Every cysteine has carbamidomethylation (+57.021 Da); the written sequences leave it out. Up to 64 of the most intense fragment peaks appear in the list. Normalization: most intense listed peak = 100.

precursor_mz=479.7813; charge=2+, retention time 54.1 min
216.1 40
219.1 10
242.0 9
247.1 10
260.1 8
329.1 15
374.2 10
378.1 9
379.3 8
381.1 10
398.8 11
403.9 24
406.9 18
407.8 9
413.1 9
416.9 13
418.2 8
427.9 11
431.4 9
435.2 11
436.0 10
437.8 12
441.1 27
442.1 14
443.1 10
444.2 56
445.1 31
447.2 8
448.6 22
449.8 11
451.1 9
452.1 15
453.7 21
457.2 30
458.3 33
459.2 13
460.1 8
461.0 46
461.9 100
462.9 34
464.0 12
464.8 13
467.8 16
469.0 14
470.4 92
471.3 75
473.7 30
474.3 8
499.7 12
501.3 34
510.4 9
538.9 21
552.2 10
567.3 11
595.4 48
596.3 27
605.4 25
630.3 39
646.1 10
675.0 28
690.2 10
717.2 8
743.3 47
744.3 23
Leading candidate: TNIEGAIIK
How sure: 0.98
Chemical formula: C42H75N11O14 | Calculated monoisotopic mass: 957.5495 Da | Error: -1.5 ppm | Bond coverage: 5 of 8 | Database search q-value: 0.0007 | Neutral mass: 957.548 Da
Peak identities: precursor-H2O++ 470.4 | y4 444.2 | y7 743.3 | b2 216.1 | y6 630.3 | y5 501.3 | b4 458.3 | b4-NH3 441.1 | y7 isotope 744.3 | b3 329.1 | b4 isotope 459.2 | y2 260.1

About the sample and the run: Sampled organism(s): Pieris rapae rapae. Sample conditions: health: wild-caught adult male. Peptides were generated by digestion with trypsin. Which instrument and fragmentation? Orbitrap Fusion Lumos and CID. Low-resolution MS/MS; allow 0.5 m/z on fragment masses.